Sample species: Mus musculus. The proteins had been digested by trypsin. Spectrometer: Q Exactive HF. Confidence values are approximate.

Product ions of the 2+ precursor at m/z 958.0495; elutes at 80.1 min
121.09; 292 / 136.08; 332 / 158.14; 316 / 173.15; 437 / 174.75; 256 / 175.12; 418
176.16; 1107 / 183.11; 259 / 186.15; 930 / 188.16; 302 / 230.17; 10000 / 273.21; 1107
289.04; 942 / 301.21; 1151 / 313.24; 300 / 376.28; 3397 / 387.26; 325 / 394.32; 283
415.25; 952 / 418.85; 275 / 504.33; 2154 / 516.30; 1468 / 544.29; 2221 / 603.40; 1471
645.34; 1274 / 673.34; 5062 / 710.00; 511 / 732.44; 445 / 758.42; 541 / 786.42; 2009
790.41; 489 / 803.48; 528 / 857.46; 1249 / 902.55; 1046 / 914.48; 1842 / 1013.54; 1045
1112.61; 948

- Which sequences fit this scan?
  (tmt)-ANEELAGVVAEVQK(tmt), 0.99

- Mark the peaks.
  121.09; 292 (n/a) / 136.08; 332 (n/a) / 158.14; 316 (n/a) / 173.15; 437 (n/a) / 174.75; 256 (n/a) / 175.12; 418 (n/a)
176.16; 1107 (n/a) / 183.11; 259 (n/a) / 186.15; 930 (n/a) / 188.16; 302 (n/a) / 230.17; 10000 (whole tag) / 273.21; 1107 (a1)
289.04; 942 (n/a) / 301.21; 1151 (b1) / 313.24; 300 (n/a) / 376.28; 3397 (y1) / 387.26; 325 (a2) / 394.32; 283 (n/a)
415.25; 952 (b2) / 418.85; 275 (n/a) / 504.33; 2154 (y2) / 516.30; 1468 (a3) / 544.29; 2221 (b3) / 603.40; 1471 (y3)
645.34; 1274 (a4) / 673.34; 5062 (b4) / 710.00; 511 (n/a) / 732.44; 445 (y4) / 758.42; 541 (a5) / 786.42; 2009 (b5)
790.41; 489 (n/a) / 803.48; 528 (y5) / 857.46; 1249 (b6) / 902.55; 1046 (y6) / 914.48; 1842 (b7) / 1013.54; 1045 (b8)
1112.61; 948 (b9)

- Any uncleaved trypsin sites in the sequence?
  No, none.

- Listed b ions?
  b1, b2, b3, b4, b5, b6, b7, b8 and b9.

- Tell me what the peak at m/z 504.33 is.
  The peak at m/z 504.33 is y2: the last 2 residues (QK), charge 1+.

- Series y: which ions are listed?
  y1, y2, y3, y4, y5 and y6.